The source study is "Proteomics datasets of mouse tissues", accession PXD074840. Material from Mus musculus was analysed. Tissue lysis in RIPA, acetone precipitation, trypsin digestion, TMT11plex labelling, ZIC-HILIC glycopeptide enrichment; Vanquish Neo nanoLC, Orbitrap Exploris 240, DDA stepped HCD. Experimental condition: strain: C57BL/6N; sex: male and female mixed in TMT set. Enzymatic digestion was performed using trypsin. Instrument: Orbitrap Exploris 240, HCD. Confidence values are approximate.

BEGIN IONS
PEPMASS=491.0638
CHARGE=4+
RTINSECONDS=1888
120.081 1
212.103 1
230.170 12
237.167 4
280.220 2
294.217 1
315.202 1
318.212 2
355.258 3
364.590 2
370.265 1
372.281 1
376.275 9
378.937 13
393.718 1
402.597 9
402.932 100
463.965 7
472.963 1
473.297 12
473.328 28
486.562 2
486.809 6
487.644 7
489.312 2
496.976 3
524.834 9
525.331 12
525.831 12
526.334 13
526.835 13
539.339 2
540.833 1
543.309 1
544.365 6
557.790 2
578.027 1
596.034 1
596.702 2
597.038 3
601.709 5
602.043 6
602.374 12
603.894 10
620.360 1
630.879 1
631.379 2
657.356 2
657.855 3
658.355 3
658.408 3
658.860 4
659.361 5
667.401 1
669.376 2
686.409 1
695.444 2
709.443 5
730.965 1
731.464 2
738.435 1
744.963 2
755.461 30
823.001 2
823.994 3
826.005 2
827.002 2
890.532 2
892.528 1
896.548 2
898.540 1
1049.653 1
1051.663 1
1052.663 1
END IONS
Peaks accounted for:
- 120.081: F immonium
- 212.103: internal-PN
- 230.170: intact tag
- 237.167: y2(2+)
- 294.217: b1(2+)
- 364.590: b3(3+)
- 376.275: y1
- 402.932: b4(3+)
- 473.297: b6(3+)
- 473.328: y2
- 486.562: parent-H2O(4+)
- 486.809: parent-NH3(4+)
- 496.976: b7(3+)
- 544.365: y3
- 603.894: b4(2+)
- 620.360: internal-FK(+229.16)D
- 658.408: y4
- 709.443: b6(2+)
- 738.435: y5-NH3
- 744.963: b7(2+)
- 755.461: y5
Best hit: (+229.16)-K(+229.16)FK(+229.16)DPNAPK(+229.16)
Chance of being right: 0.99
Other possibilities: none found
PTMs: a TMT 6/10/11-plex tag on the N-terminus, a TMT 6/10/11-plex tag on K1, a TMT 6/10/11-plex tag on K3 and a TMT 6/10/11-plex tag on K9; Molecular formula: C80[13C]16H157N17[15N]4O21; Bond coverage: 7 of 8; Observed mass: 1960.226 Da; Order not shown by the fragments: F2-K3